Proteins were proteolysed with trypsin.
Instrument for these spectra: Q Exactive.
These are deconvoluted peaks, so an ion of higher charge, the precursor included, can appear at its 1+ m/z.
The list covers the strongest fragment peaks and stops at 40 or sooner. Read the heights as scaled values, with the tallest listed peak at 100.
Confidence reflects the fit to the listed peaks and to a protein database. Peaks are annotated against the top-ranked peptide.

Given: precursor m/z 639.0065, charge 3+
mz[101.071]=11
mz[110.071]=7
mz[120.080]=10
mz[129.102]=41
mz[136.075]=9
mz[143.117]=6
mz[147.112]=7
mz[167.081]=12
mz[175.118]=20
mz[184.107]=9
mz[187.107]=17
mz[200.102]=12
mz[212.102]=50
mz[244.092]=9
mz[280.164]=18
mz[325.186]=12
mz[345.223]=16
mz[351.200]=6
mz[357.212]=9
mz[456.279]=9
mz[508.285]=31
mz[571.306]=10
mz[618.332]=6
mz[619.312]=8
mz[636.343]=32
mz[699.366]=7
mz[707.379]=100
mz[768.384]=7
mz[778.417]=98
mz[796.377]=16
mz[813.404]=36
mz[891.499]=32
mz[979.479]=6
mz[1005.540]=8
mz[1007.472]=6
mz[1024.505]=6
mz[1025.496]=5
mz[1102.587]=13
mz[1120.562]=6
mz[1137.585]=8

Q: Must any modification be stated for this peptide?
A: No modifications to list.

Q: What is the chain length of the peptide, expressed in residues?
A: It has 17 residues.

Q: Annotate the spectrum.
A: 175.118 -> y1+, 345.223 -> y3+, 508.285 -> y4+, 636.343 -> y5+, 707.379 -> y6+, 778.417 -> y7+, 891.499 -> y8+, 1005.540 -> y9+, 1102.587 -> y10+, 357.212 -> b3+, 456.279 -> b4+, 571.306 -> b5+, 699.366 -> b6+, 813.404 -> b7+, 1024.505 -> b9+, 1137.585 -> b10+, 619.312 -> y5-NH3+, 796.377 -> b7-NH3+, 1007.472 -> b9-NH3+, 1120.562 -> b10-NH3+, 184.107 -> int. NP-CO, 200.102 -> int. AQ, 212.102 -> int. NP, 244.092 -> int. DQ, 325.186 -> int. PNL, 101.071 -> Q immonium, 136.075 -> Y immonium

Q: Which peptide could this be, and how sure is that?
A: KIDVDQNPNLAAQYGIR, confident

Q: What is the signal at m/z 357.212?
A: You are looking at b3+ at m/z 357.212, which corresponds to the first 3 residues (KID), charge 1+.

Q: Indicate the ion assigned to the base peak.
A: The ion y6+ accounts for m/z 707.379: the last 6 residues (AQYGIR), charge 1+.

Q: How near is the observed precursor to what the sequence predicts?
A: m/z calculated: 639.0059. Resulting error: +0.9 ppm.

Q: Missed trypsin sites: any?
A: After K1; 1 in total.